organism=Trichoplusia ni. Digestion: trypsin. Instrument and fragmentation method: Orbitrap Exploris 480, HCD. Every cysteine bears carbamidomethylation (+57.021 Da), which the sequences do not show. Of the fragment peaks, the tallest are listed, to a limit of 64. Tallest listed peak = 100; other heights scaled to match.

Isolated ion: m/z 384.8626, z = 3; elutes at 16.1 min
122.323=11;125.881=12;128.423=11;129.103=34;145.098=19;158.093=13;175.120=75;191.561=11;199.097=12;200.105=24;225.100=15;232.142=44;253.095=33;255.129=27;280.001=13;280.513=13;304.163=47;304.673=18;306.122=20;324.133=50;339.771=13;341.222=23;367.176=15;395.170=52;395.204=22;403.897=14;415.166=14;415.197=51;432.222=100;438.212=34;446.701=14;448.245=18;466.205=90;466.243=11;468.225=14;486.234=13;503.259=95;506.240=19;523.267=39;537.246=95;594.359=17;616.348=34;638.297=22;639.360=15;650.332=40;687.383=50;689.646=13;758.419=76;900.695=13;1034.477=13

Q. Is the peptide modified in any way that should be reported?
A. None.

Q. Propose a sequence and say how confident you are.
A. AADHAALAQER, probability 99%

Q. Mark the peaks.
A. y1-NH3 at 158.093 | y1 at 175.120 | int(AQ) at 200.105 | int(DH-CO) at 225.100 | int(DH) at 253.095 | y2 at 304.163 | int(ADH) at 324.133 | a4 at 367.176 | b4 at 395.170 | y3-NH3 at 415.197 | y3 at 432.222 | a5 at 438.212 | y8^2+ at 448.245 | b5 at 466.205 | y4-NH3 at 486.234 | y4 at 503.259 | b6 at 537.246 | y5 at 616.348 | b7 at 650.332 | y6 at 687.383 | y7 at 758.419

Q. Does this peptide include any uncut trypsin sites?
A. No missed cleavages.

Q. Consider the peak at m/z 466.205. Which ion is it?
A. You are looking at b5 at m/z 466.205, which corresponds to the first 5 residues (AADHA), charge 1+.

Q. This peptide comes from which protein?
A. Rho guanine nucleotide exchange factor 28 (LOC113495890, A0A7E5VQY6), residues 1104 to 1114.

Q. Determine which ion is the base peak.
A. Ion y3 is the peak at m/z 432.222: the last 3 residues (QER), charge 1+.